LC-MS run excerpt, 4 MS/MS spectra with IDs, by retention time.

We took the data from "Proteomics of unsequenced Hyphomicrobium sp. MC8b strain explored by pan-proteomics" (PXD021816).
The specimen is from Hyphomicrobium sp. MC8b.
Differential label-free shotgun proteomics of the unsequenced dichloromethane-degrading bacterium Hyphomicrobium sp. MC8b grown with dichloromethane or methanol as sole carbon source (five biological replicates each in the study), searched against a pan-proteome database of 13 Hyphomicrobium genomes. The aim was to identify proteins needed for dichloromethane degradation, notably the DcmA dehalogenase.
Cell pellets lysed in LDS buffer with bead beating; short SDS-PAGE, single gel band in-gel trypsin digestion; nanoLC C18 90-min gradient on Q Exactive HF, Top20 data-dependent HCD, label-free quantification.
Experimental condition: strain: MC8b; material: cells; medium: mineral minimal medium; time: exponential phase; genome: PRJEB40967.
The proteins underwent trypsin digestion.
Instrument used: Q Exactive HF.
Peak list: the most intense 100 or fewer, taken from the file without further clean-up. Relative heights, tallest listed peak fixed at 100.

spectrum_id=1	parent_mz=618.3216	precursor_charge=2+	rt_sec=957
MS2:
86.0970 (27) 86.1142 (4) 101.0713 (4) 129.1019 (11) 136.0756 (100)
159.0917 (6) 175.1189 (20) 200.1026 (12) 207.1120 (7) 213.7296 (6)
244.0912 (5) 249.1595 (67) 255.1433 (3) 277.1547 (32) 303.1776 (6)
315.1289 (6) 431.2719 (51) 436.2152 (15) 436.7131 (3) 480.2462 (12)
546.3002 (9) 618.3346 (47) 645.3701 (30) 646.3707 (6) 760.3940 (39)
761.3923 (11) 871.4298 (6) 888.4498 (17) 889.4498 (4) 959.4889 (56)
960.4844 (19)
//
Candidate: LYAQDVDKQR
Estimated confidence: 99%
Peak assignments: 86.0970 imm L/I | 101.0713 imm Q | 136.0756 imm Y | 175.1189 y1 | 200.1026 int. AQ | 244.0912 int. QD | 249.1595 a2 | 277.1547 b2 | 303.1776 y2 | 315.1289 int. AQD | 431.2719 y3 | 436.2152 y7-NH3++ | 436.7131 y7-NH3++ M+1 | 480.2462 y8++ | 546.3002 y4 | 645.3701 y5 | 646.3707 y5 M+1 | 760.3940 y6 | 761.3923 y6 M+1 | 871.4298 y7-NH3 | 888.4498 y7 | 889.4498 y7 M+1 | 959.4889 y8 | 960.4844 y8 M+1

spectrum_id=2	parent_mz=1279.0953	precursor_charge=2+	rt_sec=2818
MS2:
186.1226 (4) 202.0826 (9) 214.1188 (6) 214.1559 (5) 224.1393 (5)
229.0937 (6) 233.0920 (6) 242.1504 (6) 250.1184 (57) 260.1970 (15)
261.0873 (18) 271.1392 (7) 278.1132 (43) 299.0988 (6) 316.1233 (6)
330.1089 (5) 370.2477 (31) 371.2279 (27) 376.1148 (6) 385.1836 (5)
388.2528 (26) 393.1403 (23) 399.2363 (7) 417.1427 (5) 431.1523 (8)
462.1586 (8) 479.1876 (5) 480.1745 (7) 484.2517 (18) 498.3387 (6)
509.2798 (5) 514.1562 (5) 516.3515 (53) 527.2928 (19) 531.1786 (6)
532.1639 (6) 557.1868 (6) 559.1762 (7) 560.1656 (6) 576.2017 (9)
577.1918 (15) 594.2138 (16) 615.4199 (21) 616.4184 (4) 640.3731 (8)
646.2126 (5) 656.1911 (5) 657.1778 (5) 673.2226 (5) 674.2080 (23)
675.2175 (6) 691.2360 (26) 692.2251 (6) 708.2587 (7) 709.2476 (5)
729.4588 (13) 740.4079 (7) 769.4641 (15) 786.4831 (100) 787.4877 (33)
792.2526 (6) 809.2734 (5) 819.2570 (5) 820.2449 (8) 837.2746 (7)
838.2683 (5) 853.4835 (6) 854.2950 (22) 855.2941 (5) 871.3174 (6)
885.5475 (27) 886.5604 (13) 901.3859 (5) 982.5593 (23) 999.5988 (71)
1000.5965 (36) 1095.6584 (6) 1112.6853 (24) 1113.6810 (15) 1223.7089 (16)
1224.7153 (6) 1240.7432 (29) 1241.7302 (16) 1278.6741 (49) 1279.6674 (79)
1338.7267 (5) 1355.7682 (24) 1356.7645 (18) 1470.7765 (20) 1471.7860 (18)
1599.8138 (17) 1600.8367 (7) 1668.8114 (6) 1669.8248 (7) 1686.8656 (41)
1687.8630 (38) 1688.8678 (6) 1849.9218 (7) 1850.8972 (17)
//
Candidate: NYDSNNYSEDDQINVGNVKQLK
Estimated confidence: 99%
Peak assignments: 186.1226 int. NV-CO | 202.0826 int. SN | 214.1188 int. NV | 214.1559 int. QI-CO | 229.0937 int. NN | 242.1504 int. QI | 250.1184 a2 | 260.1970 y2 | 261.0873 b2-NH3 | 271.1392 int. NVG | 278.1132 b2 | 316.1233 int. SNN | 370.2477 y3-H2O | 371.2279 y3-NH3 | 376.1148 b3-NH3 | 385.1836 int. NVGN | 388.2528 y3 | 393.1403 b3 | 399.2363 int. GNVK | 431.1523 int. DSNN | 462.1586 b4-H2O | 479.1876 int. SNNY | 480.1745 b4 | 498.3387 y4-H2O | 516.3515 y4 | 576.2017 b5-H2O | 577.1918 b5-NH3 | 594.2138 b5 | 615.4199 y5 | 616.4184 y5 M+1 | 691.2360 b6-NH3 | 708.2587 b6 | 729.4588 y6 | 769.4641 y7-NH3 | 786.4831 y7 | 787.4877 y7 M+1 | 854.2950 b7-NH3 | 855.2941 b7-NH3 M+1 | 871.3174 b7 | 885.5475 y8 | 982.5593 y9-NH3 | 999.5988 y9 | 1000.5965 y9 M+1 | 1095.6584 y10-NH3 | 1112.6853 y10 | 1113.6810 y10 M+1 | 1223.7089 y11-NH3 | 1224.7153 y11-NH3 M+1 | 1240.7432 y11 | 1338.7267 y12-NH3 | 1355.7682 y12 | 1356.7645 y12 M+1 | 1470.7765 y13 | 1471.7860 y13 M+1 | 1599.8138 y14 | 1669.8248 y15-NH3 | 1686.8656 y15 | 1687.8630 y15 M+1 | 1688.8678 y15 M+2 | 1849.9218 y16

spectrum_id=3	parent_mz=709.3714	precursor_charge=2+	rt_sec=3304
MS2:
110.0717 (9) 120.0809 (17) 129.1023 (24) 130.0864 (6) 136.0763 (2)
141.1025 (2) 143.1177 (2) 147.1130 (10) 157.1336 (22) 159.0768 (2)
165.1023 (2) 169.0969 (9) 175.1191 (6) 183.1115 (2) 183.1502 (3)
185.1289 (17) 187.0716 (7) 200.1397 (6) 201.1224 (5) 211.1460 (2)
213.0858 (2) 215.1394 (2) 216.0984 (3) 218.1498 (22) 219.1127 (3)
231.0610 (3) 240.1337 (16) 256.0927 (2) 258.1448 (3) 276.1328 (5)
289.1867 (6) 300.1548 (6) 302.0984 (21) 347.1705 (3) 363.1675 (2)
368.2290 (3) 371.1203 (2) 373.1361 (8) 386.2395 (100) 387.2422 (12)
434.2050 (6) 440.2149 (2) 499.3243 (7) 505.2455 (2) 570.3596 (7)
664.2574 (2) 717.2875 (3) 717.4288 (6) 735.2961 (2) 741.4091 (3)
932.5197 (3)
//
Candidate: IADDASQFAIPAAK
Estimated confidence: 99%
Peak assignments: 120.0809 imm F | 129.1023 y1-H2O | 130.0864 y1-NH3 | 141.1025 int. PA-CO | 147.1130 y1 | 157.1336 a2 | 159.0768 int. AS | 169.0969 int. PA | 183.1502 int. IP-CO | 185.1289 b2 | 187.0716 int. AD | 200.1397 y2-H2O | 201.1224 y2-NH3 | 211.1460 int. IP | 216.0984 int. SQ | 218.1498 y2 | 219.1127 int. FA | 231.0610 int. DD | 240.1337 int. PAA | 276.1328 int. QF | 289.1867 y3 | 300.1548 b3 | 302.0984 int. ADD | 347.1705 int. QFA | 363.1675 int. SQF | 368.2290 y4-H2O | 373.1361 int. ADDA | 386.2395 y4 | 387.2422 y4 M+1 | 434.2050 int. ASQF | 499.3243 y5 | 570.3596 y6 | 717.4288 y7 | 932.5197 y9

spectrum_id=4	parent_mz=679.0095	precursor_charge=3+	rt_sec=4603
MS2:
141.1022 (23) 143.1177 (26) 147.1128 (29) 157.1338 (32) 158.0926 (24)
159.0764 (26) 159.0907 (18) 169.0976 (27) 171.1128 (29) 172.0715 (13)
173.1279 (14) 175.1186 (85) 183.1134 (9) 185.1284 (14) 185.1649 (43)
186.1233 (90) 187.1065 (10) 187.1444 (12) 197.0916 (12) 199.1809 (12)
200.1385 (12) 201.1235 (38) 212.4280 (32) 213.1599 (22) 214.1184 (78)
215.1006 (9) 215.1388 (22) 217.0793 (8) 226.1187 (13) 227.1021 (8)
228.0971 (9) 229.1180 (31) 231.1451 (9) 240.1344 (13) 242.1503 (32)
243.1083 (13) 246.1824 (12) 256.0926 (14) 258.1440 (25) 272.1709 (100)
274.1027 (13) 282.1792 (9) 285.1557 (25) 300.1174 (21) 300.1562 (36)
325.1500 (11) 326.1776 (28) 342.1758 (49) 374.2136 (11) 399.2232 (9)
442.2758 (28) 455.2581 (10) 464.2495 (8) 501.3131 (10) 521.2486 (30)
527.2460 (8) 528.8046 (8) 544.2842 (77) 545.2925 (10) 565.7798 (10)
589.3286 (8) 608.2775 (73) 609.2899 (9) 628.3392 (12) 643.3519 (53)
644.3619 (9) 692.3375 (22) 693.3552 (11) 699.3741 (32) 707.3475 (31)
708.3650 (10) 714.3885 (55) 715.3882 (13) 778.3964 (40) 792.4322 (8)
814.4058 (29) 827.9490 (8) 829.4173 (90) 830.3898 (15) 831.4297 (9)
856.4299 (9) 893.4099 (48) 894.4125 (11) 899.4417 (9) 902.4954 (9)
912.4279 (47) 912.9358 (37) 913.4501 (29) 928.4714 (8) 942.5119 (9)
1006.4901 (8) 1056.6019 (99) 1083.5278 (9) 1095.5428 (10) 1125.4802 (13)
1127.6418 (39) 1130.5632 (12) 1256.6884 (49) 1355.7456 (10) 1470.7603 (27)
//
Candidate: VNQIGSLSETLDAVSM[Oxidation]AQR
Estimated confidence: 99%
Peak assignments: 158.0926 y1-NH3 | 175.1186 y1 | 186.1233 a2 | 197.0916 b2-NH3 | 214.1184 b2 | 240.1344 int. IGS-H2O | 258.1440 int. IGS | 300.1562 int. LDA | 325.1500 b3-NH3 | 342.1758 b3 | 374.2136 y3 | 399.2232 int. LDAV | 455.2581 b4 | 521.2486 y4 | 544.2842 y5-CH4SO | 545.2925 y5-CH4SO M+1 | 608.2775 y5 | 643.3519 y6-CH4SO | 707.3475 y6 | 714.3885 y7-CH4SO | 715.3882 y7-CH4SO M+1 | 829.4173 y8-CH4SO | 893.4099 y8 | 894.4125 y8 M+1 | 928.4714 b9 | 1006.4901 y9